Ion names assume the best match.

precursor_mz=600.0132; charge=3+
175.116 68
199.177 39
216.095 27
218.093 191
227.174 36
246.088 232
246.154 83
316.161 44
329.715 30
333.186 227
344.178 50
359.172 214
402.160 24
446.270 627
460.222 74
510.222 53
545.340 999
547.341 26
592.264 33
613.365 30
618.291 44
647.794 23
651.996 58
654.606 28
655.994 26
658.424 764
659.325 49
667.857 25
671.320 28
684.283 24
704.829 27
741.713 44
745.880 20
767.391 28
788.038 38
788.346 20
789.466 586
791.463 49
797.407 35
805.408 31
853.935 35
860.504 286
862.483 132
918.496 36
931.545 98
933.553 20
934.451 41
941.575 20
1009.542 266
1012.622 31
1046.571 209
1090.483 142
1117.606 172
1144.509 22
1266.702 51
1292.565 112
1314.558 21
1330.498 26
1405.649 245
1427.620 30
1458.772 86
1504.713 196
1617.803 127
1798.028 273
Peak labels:
y1+ +R: 175.12
y5+: 613.37
y8+ +SLK: 941.58
y9+ +A: 1012.62
y15+: 1458.77
b2+ +LL: 227.17
a2+: 199.18
precursor+: 1798.03
Suggested sequence: LLIGGGSGMASLKPLIDR (confidence 90%)
Modified residues: none | Elemental formula: C79H140N22O23S | Error: -0.3 ppm | Backbone bonds with an ion: 6 of 17 | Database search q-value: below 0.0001 | Neutral mass: 1797.018 Da | Order taken from the database: G4-M9, S11-K13, P14-D17

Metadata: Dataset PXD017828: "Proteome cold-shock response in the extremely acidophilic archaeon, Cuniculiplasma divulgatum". The sample was taken from Cuniculiplasma divulgatum. Sample details: strain: S5 (JCM 30642T); material: cells; medium: modified DSMZ medium 88. Protein digestion was performed with trypsin.